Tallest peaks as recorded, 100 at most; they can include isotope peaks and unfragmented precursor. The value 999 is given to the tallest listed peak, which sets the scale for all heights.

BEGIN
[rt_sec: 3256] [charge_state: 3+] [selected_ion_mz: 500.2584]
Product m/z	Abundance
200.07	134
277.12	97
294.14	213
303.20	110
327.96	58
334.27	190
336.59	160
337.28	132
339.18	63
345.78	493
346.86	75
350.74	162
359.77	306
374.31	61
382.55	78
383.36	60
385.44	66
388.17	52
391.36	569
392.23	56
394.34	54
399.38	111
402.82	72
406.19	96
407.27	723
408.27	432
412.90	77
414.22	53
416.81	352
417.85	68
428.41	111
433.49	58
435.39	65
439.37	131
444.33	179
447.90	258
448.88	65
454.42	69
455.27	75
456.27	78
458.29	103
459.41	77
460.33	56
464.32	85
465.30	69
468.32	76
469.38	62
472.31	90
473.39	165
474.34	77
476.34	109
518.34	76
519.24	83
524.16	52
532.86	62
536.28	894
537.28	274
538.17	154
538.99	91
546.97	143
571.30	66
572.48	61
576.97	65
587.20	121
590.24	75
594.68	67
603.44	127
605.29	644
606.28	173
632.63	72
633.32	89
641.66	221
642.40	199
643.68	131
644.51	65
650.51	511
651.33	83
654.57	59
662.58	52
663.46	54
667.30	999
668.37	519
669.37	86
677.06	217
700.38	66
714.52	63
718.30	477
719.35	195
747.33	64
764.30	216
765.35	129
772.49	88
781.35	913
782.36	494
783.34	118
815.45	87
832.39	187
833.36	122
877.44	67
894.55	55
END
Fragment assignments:
ion	m/z
y2	294.14
y3	407.27
y4	536.28
y5	667.30
y5(2+)	334.27
y6	781.35
y6(2+)	391.36
y7	894.55
y7(2+)	447.90
y10(2+)	650.51
y11(2+)	714.52
b2	200.07
b5	605.29
b5(2+)	303.20
b6	718.30
b6(2+)	359.77
b7	832.39
b7(2+)	416.81
b9(2+)	546.97
b10(2+)	603.44
b11(2+)	677.06
y2-17	277.12
y4-17	519.24
y6-17	764.30
b6-18	700.38
b6-18(2+)	350.74
b8-18(2+)	473.39
y4 iso1	537.28
b5 iso1	606.28
y5 iso1	668.37
b6 iso1	719.35
y6-17 iso1	765.35
y6 iso1	782.36
b7 iso1	833.36
Match: AKFEELNMELFK [near certain]
Modifications: none
Elemental formula: C69H107N15O20S
Precursor error: -0.3 ppm
Matched intensity: 63%
Cleavages seen: 9 of 11
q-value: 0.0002
Protein match: Glucose-regulated protein 78 (TCDM_08367, V5BCB8)
Residues: 322-333
Neutral mass: 1497.753 Da

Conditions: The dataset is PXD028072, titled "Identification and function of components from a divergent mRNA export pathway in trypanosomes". The material is from Trypanosoma cruzi Dm28c. The sample: strain: Dm28c; genotype: wild type. Proteins were digested with trypsin. Spectra from LTQ Orbitrap XL ETD. The fragment scans are low resolution (about ±0.5 m/z).